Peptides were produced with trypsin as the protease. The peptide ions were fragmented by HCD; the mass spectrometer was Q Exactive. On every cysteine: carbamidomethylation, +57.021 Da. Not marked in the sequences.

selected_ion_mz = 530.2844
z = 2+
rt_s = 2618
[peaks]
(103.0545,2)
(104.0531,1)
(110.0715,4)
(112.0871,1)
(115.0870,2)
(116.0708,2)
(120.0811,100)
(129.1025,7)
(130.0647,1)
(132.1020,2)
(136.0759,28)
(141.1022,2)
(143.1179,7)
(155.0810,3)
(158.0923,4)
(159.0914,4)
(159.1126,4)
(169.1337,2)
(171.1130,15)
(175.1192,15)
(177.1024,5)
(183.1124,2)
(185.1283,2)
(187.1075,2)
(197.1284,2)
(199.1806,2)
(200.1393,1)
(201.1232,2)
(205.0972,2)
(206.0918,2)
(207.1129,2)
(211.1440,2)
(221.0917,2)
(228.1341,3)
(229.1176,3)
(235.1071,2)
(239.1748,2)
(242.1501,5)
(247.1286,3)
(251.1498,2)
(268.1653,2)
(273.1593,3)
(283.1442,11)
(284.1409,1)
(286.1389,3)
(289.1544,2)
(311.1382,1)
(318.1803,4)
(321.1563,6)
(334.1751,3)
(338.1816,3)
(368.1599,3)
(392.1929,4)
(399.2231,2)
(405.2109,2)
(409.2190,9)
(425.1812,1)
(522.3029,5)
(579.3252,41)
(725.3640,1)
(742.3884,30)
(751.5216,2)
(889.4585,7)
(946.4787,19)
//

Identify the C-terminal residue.
Arginine (R)

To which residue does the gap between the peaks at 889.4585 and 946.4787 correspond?
They sit 57.0202 apart, and that matches glycine (G) (residue mass 57.0215).

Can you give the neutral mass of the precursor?
1058.554 Da, the result of (m/z minus 1.00728) times 2.

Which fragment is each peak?
175.12  y1
338.18  y2
409.22  y3
522.30  y4
579.33  y5
742.39  y6
889.46  y7
946.48  y8
171.11  b2
318.18  b3
158.09  y1-NH3
321.16  y2-NH3
392.19  y3-NH3
725.36  y6-NH3
143.12  a2
177.10  internal GF-CO
185.13  internal LA
205.10  internal GF
207.11  internal AY-CO
221.09  internal YG
235.11  internal AY
242.15  internal GLA
283.14  internal FY-CO
311.14  internal FY
334.18  internal YGL
368.16  internal GFY
405.21  internal YGLA
425.18  internal GFYG
112.09  immonium R-NH3
120.08  immonium F
136.08  immonium Y

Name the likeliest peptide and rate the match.
LGFYGLAYR (firm, 99%)

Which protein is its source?
Receptor protein-tyrosine kinase (A0A1I8GUD0), residues 3832 to 3840; number of other genes with the same peptide: 2.

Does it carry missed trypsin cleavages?
No, none.

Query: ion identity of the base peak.
For m/z 120.0811, the assignment is immonium F: the immonium ion of phenylalanine.